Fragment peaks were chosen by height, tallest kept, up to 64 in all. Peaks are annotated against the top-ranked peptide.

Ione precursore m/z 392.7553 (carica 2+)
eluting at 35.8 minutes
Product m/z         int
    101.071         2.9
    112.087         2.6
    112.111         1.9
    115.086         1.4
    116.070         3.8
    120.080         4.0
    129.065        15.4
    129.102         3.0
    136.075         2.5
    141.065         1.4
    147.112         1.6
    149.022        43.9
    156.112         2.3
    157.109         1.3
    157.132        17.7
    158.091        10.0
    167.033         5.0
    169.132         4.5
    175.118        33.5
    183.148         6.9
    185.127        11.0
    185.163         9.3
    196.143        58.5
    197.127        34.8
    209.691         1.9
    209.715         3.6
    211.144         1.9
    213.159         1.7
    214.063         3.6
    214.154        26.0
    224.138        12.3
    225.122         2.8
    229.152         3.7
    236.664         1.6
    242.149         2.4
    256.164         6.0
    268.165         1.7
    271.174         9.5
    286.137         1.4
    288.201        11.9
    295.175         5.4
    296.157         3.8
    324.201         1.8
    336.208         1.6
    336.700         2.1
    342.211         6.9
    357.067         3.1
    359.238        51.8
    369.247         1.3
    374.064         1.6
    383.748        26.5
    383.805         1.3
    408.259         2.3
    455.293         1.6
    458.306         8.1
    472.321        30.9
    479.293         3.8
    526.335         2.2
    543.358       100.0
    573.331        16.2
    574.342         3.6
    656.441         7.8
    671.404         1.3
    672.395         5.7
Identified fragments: 175.118 (y1 +R), 288.201 (y2 +L), 359.238 (y3 +A), 472.321 (y4 +L), 236.664 (y4++), 543.358 (y5 +A), 656.441 (y6 +I), 242.149 (b2 +QI), 157.109 (y1-H2O), 158.091 (y1-NH3), 271.174 (y2-NH3), 342.211 (y3-NH3), 455.293 (y4-NH3), 526.335 (y5-NH3), 224.138 (b2-H2O), 225.122 (b2-NH3), 295.175 (b3-H2O), 296.157 (b3-NH3), 408.259 (b4-H2O), 479.293 (b5-H2O), 101.071 (a1), 214.154 (a2), 383.748 (parent-H2O++), 157.132 (internal-IA-CO), 185.127 (internal-IA), 256.164 (internal-ALA), 369.247 (internal-IALA), 112.087 (imm R-NH3)
Best candidate: QIALALR
Chance of being right: 0.90
Competing matches: QLALAIR [0.05]
Modifications: none
Formula: C35H65N11O9
Calculated mass: 783.4967 Da
Mass error: -0.8 ppm
Bonds covered: 6 of 6
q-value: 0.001
Measured neutral mass: 783.496 Da
Residues the ladder does not order: none

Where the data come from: Digestion protease: trypsin. Run on Q Exactive HF-X.